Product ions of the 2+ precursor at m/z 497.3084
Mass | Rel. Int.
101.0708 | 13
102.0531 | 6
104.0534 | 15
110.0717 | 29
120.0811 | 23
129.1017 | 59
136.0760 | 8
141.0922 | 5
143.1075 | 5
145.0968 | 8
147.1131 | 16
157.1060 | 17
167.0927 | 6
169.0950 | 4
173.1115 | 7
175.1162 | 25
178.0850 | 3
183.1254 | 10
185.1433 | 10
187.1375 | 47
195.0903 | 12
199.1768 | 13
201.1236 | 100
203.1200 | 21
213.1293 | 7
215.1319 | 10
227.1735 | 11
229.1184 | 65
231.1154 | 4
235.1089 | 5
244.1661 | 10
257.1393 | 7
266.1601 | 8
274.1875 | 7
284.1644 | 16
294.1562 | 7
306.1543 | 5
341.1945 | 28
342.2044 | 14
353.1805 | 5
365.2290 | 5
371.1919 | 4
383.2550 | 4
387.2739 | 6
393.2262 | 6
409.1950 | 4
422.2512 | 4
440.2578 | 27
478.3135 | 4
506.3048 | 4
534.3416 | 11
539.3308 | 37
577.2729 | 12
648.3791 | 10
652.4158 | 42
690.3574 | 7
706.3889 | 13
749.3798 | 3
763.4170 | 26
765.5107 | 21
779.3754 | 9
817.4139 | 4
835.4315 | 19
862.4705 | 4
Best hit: DLLLVVGHK [0.99]
Elemental formula: C46H80N12O12
Error: +0.4 ppm
Intensity explained: 51%
Bond coverage: 6 of 8
Protein match: Poly [ADP-ribose] polymerase (A0A8V0ZUP5)
Position in protein: 530-538
Precursor neutral mass: 992.602 Da
Order taken from the database: D1-L2, G7-H8
Assignments: 201.1236: a2, 229.1184: b2, 129.1017: y1-H2O, 652.4158: y6, 539.3308: y5, 110.0717: H immonium, 341.1945: y3, 440.2578: y4, 765.5107: y7, 147.1131: y1, 342.2044: b3, 195.0903: GH internal, 266.1601: y2-H2O, 294.1562: VGH internal, 393.2262: VVGH internal, 167.0927: GH-CO internal, 383.2550: y7++, 422.2512: y4-H2O

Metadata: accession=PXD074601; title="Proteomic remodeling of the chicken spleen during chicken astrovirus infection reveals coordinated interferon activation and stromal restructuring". Taxon: Gallus gallus. Recorded for this sample: strain: specific-pathogen-free White Leghorn; material: spleen; time: 4 days post-infection. enzyme=trypsin. MS used: Q Exactive.